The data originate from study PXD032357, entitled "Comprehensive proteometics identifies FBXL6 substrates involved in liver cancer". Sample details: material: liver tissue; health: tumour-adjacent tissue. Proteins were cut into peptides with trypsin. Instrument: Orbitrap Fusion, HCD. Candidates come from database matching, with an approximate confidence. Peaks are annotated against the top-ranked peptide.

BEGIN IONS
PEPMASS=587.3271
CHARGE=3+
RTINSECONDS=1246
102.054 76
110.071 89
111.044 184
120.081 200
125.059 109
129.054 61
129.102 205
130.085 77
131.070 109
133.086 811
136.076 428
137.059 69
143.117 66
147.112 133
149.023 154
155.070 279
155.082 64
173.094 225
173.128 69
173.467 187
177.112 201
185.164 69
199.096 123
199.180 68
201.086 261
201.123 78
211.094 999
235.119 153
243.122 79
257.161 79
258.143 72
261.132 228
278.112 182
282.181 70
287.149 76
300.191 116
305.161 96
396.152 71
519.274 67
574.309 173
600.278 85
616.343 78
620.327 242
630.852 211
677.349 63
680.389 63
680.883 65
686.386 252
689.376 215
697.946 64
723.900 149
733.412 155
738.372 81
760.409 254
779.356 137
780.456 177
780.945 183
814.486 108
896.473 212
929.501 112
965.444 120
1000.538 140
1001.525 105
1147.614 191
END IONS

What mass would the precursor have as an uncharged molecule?
1758.959 Da, from (m/z − 1.00728) × 3.

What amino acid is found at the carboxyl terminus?
K (lysine).

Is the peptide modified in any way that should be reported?
Yes. Modification list: a diglycine remnant of ubiquitin on K13.

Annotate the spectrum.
[(147.11, "y1"), (686.39, "y5"), (814.49, "y6"), (929.50, "y7"), (1000.54, "y8"), (1147.61, "y9"), (574.31, "y9^2+"), (630.85, "y10^2+"), (680.39, "y11^2+"), (723.90, "y12^2+"), (780.46, "y13^2+"), (201.09, "b2"), (760.41, "b7"), (129.10, "y1-18"), (130.09, "y1-17"), (201.12, "y2-17"), (173.09, "a2"), (282.18, "internal LSV-18"), (300.19, "internal LSV"), (102.05, "immonium E"), (120.08, "immonium F")]

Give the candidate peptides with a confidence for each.
AELSVIFADKPEK(gg)AK
Est. probability: 98%
Other possibilities: none

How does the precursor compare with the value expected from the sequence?
With a calculated m/z of 587.3245, the error comes to +4.5 ppm.